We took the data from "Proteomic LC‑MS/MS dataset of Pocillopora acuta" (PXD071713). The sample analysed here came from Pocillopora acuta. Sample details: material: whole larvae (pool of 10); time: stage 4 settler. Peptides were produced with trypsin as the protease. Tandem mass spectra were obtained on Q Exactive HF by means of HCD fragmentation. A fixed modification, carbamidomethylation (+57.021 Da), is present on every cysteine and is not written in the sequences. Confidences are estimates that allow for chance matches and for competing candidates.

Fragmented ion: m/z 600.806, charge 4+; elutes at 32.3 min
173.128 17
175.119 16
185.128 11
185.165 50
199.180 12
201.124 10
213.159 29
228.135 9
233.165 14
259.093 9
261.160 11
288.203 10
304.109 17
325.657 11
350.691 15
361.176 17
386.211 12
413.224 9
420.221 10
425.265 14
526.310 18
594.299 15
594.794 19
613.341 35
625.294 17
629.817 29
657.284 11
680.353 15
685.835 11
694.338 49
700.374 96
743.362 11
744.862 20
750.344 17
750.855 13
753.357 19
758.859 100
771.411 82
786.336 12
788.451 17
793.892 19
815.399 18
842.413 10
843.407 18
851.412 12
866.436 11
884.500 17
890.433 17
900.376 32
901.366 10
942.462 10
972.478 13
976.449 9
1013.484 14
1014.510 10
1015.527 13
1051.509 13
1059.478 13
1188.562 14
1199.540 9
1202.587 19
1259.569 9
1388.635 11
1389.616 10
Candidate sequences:
1) KSLESERDELAEELASSTHLR	99%
Mods: none
Formula: C99H166N30O39
Monoisotopic mass: 2399.1928 Da
Matched intensity: 48%
Bond coverage: 11 of 20
Measured neutral mass: 2399.195 Da
Order not shown by the fragments: K1-L10
Peak assignments: 173.128: int SL-CO; 175.119: y1; 185.128: int LA; 201.124: int SL; 259.093: int EE; 288.203: y2; 350.691: y6^2+; 386.211: y7^2+; 425.265: y3; 526.310: y4; 594.299: b10^2+; 613.341: y5; 629.817: b11^2+; 694.338: b12^2+; 700.374: y6; 750.344: b13-NH3^2+; 758.859: b13^2+; 771.411: y7; 815.399: b14^2+; 842.413: b15-NH3^2+; 884.500: y8